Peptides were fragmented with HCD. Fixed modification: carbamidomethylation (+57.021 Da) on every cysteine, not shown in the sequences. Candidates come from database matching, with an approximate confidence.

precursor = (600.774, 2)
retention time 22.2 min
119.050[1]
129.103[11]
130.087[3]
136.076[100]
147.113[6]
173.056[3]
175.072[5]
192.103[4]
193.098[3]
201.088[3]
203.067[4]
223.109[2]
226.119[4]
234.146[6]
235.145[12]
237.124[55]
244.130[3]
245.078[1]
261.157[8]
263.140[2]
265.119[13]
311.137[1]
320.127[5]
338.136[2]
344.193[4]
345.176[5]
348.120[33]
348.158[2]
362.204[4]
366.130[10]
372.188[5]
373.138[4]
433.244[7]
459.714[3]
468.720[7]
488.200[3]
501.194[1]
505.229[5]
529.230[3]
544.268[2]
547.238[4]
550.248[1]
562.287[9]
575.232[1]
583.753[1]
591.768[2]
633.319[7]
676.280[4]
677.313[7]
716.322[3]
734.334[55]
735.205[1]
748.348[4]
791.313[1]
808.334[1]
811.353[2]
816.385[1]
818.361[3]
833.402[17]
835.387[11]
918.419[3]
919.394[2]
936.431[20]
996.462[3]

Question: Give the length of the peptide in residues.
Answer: Residue count: 10.

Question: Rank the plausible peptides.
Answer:
  TYTSDKDENK, near certain, 99%

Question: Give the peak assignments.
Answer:
129.103	y1-H2O
130.087	y1-NH3
136.076	Imm-Y
147.113	y1
175.072	int SD-CO
203.067	int SD
237.124	a2
244.130	y2-NH3
245.078	int DE
261.157	y2
265.119	b2
348.158	b3-H2O
372.188	y3-H2O
459.714	y8-H2O^2+
468.720	y8^2+
488.200	y4-NH3
505.229	y4
550.248	y9^2+
591.768	precursor-H2O^2+
633.319	y5
748.348	y6
811.353	b7
818.361	y7-NH3
835.387	y7
918.419	y8-H2O
919.394	y8-NH3
936.431	y8

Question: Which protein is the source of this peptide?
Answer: Zinc finger CCCH domain-containing protein 15 (ZC3H15, Q8WU90), residues 357 to 366.

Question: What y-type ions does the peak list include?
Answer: y1, y2, y4, y5, y6, y7, y8 and y9.

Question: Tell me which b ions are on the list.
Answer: b2 and b7.

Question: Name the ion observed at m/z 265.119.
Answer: m/z 265.119: b2, the first 2 residues (TY), charge 1+.